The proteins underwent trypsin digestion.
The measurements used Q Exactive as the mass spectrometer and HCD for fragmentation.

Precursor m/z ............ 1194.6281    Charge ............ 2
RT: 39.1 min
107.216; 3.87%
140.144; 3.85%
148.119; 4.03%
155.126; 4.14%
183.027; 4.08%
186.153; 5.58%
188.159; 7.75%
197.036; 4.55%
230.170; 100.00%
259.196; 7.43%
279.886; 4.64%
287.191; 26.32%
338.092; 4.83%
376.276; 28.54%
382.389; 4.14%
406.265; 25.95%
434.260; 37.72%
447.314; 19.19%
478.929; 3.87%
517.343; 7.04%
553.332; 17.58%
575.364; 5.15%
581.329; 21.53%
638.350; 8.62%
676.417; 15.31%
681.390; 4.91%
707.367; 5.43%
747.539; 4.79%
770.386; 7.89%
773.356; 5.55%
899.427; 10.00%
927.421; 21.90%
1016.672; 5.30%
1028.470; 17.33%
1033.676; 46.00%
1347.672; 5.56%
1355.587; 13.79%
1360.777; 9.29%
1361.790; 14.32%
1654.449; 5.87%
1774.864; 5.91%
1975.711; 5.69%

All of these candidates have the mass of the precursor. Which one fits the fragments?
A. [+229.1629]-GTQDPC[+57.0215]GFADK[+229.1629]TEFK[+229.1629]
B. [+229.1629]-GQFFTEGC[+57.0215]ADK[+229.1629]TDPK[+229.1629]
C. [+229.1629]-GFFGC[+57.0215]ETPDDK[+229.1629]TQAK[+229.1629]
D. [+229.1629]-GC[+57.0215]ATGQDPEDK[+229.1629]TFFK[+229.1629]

Pick C, [+229.1629]-GFFGC[+57.0215]ETPDDK[+229.1629]TQAK[+229.1629]. Series b and y, matched ions: 2 for A, 2 for B, 12 for C and 2 for D.

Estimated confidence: 99%
Fragment ions: tag ion 230.170, a1 259.196, b1 287.191, y1 376.276, a2 406.265, b2 434.260, y2 447.314, a3 553.332, b3 581.329, b4 638.350, y4 676.417, a6 899.427, b6 927.421, b7 1028.470, y5 1033.676, b10 1355.587, y8 1360.777, y8 isotope 1361.790